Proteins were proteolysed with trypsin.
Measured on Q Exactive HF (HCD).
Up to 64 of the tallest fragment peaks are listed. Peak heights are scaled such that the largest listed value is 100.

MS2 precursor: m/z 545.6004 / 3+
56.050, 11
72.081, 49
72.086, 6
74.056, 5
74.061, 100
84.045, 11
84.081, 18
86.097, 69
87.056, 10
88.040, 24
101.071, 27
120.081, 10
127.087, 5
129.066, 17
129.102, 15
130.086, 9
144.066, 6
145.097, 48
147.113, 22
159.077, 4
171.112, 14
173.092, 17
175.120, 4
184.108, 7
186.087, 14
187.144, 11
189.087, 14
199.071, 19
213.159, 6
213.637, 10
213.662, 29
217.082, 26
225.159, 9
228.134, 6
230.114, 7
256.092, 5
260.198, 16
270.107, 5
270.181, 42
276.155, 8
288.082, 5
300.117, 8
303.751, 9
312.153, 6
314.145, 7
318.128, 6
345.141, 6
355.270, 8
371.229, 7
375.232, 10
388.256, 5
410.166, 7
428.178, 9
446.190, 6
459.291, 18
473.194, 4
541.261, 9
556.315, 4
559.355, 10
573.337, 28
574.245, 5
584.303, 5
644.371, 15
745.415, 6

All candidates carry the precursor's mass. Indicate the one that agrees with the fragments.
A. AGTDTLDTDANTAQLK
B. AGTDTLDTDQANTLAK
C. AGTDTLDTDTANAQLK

Choice C (AGTDTLDTDTANAQLK). Matched b and y fragment ions: 10 for A, 7 for B and 12 for C.

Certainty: almost certain
Annotated peaks: y1(2+) (74.06) | imm(Q-NH3) (84.05) | imm(K-NH3) (84.08) | imm(L/I) (86.10) | imm(N) (87.06) | imm(D) (88.04) | a2 (101.07) | b2 (129.07) | y1-H2O (129.10) | y1-NH3 (130.09) | TA-CO internal (145.10) | y1 (147.11) | GT internal (159.08) | TA internal (173.09) | AN internal (186.09) | TD-CO internal (189.09) | TD-H2O internal (199.07) | TD internal (217.08) | b3 (230.11) | y2 (260.20) | TDT-H2O internal (300.12) | NAQ internal (314.15) | TDT internal (318.13) | b4 (345.14) | y3-NH3 (371.23) | y3 (388.26) | b5-H2O (428.18) | b5 (446.19) | y4 (459.29) | b6-H2O (541.26) | y5-NH3 (556.32) | y5 (573.34) | y6 (644.37) | y7 (745.42)